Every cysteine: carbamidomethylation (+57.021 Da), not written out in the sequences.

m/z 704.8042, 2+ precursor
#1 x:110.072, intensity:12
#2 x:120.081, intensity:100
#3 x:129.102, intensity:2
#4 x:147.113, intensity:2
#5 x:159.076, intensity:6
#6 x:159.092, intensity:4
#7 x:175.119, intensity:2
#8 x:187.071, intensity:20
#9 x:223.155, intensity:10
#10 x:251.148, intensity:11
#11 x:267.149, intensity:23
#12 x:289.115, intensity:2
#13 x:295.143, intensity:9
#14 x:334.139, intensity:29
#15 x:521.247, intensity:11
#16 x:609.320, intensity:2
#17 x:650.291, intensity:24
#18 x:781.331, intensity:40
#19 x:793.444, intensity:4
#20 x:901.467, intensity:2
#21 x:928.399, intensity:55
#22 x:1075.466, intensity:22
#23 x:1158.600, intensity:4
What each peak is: 175.12 -> y1; 521.25 -> y4; 650.29 -> y5; 781.33 -> y6; 928.40 -> y7; 1075.47 -> y8; 187.07 -> b2; 334.14 -> b3; 159.08 -> a2; 267.15 -> internal FF-28; 295.14 -> internal FF; 120.08 -> imm F
Candidates, best first: {"GEFFFMEMNTR": "confident"}
Chemical formula: C63H89N15O18S2 | Monoisotopic mass: 1407.5951 Da | Bond coverage: 7 of 10 | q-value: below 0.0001 | Protein: Biotin carboxylase (mccA, Q88FM2) | Neutral mass: 1407.594 Da

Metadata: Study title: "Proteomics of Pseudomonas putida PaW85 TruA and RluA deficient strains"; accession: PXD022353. Species sampled: Pseudomonas putida KT2440. Sample details: strain: PaW85 (KT2440 isogenic); material: whole cells; genotype: truA deletion; medium: M9 glucose + casamino acids; time: mid-log phase. Digestion protease: trypsin. Instrument = LTQ Orbitrap XL.